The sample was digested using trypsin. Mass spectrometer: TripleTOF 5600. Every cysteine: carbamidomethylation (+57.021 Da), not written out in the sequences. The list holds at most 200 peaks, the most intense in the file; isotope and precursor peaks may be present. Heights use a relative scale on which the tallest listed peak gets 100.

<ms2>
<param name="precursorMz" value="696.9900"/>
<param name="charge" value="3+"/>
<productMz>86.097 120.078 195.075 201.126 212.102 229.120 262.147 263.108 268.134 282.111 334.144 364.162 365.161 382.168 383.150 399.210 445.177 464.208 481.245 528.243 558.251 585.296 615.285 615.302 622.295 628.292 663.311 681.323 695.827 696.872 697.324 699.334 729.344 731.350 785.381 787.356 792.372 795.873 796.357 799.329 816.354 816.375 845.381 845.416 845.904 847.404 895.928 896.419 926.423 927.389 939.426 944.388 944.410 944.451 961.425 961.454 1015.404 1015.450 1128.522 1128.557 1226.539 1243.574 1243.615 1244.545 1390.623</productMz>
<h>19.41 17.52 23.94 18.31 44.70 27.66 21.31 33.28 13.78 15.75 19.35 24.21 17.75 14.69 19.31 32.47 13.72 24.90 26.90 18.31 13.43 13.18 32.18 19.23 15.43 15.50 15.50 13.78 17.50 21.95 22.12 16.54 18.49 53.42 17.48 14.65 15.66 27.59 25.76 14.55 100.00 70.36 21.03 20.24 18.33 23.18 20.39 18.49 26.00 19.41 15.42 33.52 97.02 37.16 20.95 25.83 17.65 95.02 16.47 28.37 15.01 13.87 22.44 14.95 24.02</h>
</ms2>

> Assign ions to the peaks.
262.15 → y(2)
399.21 → y(3)
528.24 → y(4)
615.29 → y(5)
365.16 → y(6)^2
816.35 → y(7)
944.41 → y(8)
1015.45 → y(9)
1128.52 → y(10)
1243.57 → y(11)
622.30 → y(11)^2
1390.62 → y(12)
731.35 → y(13)^2
795.87 → y(14)^2
845.38 → y(15)^2
895.93 → y(16)^2
939.43 → y(17)^2
212.10 → b(2)
628.29 → b(6)
699.33 → b(7)
961.43 → b(9)
799.33 → y(7)-NH3
926.42 → y(8)-H2O
927.39 → y(8)-NH3
464.21 → y(8)-NH3^2
1226.54 → y(11)-NH3
787.36 → y(14)-NH3^2
195.08 → b(2)-NH3
282.11 → b(3)-NH3
382.17 → b(4)-H2O
383.15 → b(4)-NH3
481.25 → b(5)-H2O
681.32 → b(7)-H2O
944.39 → b(9)-NH3
86.10 → immonium L/I
120.08 → immonium F

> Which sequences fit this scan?
* NPSTVEAFDLAQSNSEHSR, probability 98%

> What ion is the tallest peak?
m/z 816.354 corresponds to y(7), i.e. the last 7 residues (SNSEHSR), charge 1+.

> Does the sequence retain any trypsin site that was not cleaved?
No missed cleavages.